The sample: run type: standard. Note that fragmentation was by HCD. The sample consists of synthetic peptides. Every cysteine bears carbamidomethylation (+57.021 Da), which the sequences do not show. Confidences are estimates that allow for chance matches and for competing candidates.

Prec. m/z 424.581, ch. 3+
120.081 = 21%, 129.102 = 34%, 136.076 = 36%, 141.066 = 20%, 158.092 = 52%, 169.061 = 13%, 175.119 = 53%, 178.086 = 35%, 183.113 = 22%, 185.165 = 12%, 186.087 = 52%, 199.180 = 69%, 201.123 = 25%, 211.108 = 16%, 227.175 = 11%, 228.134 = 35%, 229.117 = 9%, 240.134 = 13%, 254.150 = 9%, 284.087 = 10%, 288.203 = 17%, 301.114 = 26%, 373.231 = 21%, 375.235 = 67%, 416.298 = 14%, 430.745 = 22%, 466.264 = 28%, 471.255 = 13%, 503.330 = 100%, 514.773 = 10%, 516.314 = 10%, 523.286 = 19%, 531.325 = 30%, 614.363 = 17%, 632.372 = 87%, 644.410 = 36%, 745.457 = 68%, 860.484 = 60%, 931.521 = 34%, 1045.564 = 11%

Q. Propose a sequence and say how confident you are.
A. ILNADLEKSIR
Estimated probability: 0.99

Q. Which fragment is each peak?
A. {"y1": 175.119, "y2": 288.203, "y3": 375.235, "y4": 503.330, "y5": 632.372, "y6": 745.457, "y6 2+": 373.231, "y7": 860.484, "y7 2+": 430.745, "y8": 931.521, "y8 2+": 466.264, "y9": 1045.564, "y9 2+": 523.286, "b2": 227.175, "y1-NH3": 158.092, "y5-H2O": 614.363, "y9-NH3 2+": 514.773, "a2": 199.180, "int(SI-H2O)": 183.113, "int(NA)": 186.087, "int(SI)": 201.123, "int(LN)": 228.134, "int(DL)": 229.117, "int(NAD)": 301.114}